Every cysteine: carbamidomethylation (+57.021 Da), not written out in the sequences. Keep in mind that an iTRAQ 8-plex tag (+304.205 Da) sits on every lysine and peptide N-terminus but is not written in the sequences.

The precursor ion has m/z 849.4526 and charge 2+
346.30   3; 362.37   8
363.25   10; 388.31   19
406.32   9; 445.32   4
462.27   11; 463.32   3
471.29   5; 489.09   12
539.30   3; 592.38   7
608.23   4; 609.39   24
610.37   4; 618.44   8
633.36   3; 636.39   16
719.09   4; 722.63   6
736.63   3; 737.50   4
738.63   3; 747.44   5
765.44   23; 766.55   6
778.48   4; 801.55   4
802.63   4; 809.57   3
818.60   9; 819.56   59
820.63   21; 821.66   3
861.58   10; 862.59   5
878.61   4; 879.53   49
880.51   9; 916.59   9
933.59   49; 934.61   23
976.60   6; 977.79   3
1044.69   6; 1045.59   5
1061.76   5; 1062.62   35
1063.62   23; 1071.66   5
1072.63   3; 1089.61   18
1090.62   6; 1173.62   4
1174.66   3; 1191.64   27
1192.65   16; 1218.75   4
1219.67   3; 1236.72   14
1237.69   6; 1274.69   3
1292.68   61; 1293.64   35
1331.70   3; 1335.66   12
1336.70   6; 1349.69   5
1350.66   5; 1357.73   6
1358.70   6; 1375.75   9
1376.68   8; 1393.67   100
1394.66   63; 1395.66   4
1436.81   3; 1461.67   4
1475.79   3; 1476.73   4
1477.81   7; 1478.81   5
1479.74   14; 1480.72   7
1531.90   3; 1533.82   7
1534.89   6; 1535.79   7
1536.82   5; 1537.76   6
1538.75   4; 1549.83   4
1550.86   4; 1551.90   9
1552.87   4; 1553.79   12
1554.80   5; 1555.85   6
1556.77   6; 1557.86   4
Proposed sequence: TTEENPIFVTSR
ID confidence: confident, 99%
Elemental formula: C67[13C]7H120N19[15N]O25
Theoretical neutral mass: 1696.8939 Da
Matched intensity: 59%
Cleavages seen: 10 of 11
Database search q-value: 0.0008
Protein: Serine/threonine-protein kinase TBK1 (Tbk1, D4A7D3)
Observed mass: 1696.891 Da
Stretches of unproven order: S11-R12
Annotated peaks:
y11 1292.68
y7 819.56
b5 879.53
y8 933.59
y11+i 1293.64
y9 1062.62
y10 1191.64
y5 609.39
y9+i 1063.62
b4 765.44
y8+i 934.61
y7+i 820.63
b7 1089.61
y10+i 1192.65
b3 636.39
b8 1236.72
b9 1335.66
y4 462.27
y3 363.25
b5-H2O 861.58
b5+i 880.51
b1 406.32
y8-NH3 916.59
b3-H2O 618.44
y5-NH3 592.38
b6 976.60
b8+i 1237.69
b4+i 766.55
b9+i 1336.70
y9-H2O 1044.69
b7+i 1090.62
b4-H2O 747.44
b7-H2O 1071.66
y4-NH3 445.32
y10-H2O 1173.62
b8-H2O 1218.75
y7-H2O 801.55
a4 737.50
y5+i 610.37
y11-H2O 1274.69
b10 1436.81
y3-NH3 346.30
y4+i 463.32
b6+i 977.79

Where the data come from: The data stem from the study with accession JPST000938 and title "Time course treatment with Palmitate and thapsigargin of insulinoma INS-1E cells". Sample: Rattus rattus. Experimental condition: material: INS-1E insulinoma cells; strain: INS-1E. The peptides result from digestion with trypsin. For these measurements the instrument was LTQ Orbitrap Velos and fragmentation was done by CID. Fragment masses are of low resolution, good to about 0.5 m/z.